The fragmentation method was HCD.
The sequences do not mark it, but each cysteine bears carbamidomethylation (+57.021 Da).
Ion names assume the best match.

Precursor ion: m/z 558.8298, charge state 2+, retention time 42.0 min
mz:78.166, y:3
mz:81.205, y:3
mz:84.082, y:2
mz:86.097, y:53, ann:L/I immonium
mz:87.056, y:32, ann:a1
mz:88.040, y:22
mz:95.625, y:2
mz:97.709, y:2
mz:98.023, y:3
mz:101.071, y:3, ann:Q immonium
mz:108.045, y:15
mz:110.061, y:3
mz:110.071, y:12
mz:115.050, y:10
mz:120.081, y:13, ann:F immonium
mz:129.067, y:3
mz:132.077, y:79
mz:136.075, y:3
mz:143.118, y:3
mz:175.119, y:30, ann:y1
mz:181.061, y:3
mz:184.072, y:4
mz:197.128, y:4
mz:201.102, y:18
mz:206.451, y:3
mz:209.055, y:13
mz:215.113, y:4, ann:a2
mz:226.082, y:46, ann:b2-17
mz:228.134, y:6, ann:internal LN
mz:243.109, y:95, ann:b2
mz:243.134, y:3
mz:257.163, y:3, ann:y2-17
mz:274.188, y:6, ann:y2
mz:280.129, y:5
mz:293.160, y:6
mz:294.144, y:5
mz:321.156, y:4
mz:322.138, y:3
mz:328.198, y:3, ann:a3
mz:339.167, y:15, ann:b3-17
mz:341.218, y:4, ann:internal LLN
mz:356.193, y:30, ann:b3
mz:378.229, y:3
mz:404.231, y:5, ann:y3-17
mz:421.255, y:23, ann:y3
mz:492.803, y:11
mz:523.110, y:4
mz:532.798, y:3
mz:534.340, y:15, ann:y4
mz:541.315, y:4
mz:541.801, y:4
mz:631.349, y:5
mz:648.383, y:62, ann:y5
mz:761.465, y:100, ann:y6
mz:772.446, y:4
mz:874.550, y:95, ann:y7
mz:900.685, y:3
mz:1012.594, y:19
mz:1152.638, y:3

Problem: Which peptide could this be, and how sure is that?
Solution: NQLLNIFVR (99%)

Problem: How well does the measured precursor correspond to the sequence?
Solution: Error in ppm: -0.1 (calculated m/z 558.8298).

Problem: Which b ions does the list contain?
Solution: b2 and b3.

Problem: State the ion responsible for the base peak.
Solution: For m/z 761.465, the assignment is y6: the last 6 residues (LNIFVR), charge 1+.

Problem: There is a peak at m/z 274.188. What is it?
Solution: The m/z 274.188 peak is y2, meaning the last 2 residues (VR), charge 1+.